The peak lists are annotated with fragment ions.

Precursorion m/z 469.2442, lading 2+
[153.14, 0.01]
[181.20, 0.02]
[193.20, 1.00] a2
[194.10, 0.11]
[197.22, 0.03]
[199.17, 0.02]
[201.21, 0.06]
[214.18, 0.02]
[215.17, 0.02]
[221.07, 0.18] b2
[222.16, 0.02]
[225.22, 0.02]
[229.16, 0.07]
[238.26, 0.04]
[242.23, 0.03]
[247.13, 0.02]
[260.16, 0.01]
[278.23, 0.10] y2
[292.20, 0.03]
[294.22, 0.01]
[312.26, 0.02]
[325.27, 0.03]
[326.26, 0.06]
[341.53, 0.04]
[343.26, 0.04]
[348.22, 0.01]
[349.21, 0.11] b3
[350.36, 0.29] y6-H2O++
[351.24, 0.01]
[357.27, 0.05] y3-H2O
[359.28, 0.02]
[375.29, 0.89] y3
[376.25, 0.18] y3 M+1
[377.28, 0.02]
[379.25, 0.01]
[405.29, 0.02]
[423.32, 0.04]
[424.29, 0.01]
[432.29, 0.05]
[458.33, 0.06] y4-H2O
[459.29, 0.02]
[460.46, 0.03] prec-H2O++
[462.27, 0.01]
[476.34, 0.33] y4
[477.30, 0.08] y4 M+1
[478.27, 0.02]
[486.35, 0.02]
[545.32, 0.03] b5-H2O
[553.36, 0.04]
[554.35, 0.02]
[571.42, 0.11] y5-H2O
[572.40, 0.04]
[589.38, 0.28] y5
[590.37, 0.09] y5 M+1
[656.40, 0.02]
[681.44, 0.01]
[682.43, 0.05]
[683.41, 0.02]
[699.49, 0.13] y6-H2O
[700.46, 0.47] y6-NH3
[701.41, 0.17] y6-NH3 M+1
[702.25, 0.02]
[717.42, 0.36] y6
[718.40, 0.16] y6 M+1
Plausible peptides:
1. GYQLTPMK, 99%
Modifications: none; Precursor error: -0.0 ppm; Intensity explained: 81%; Bonds covered: 5 of 7; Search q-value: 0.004; Observed mass: 936.474 Da

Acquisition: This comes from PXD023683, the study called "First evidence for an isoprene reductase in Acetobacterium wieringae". Recorded for this sample: organism: enrichment culture (Acetobacterium wieringae and Comamonas sp.); material: cells; medium: H2/bicarbonate minimal medium; treatment: no isoprene; time: 10 days. Peptides were generated by digestion with trypsin. Instrument: Orbitrap Fusion Lumos (fragmentation by HCD). The fragment scans are low resolution (about ±0.5 m/z).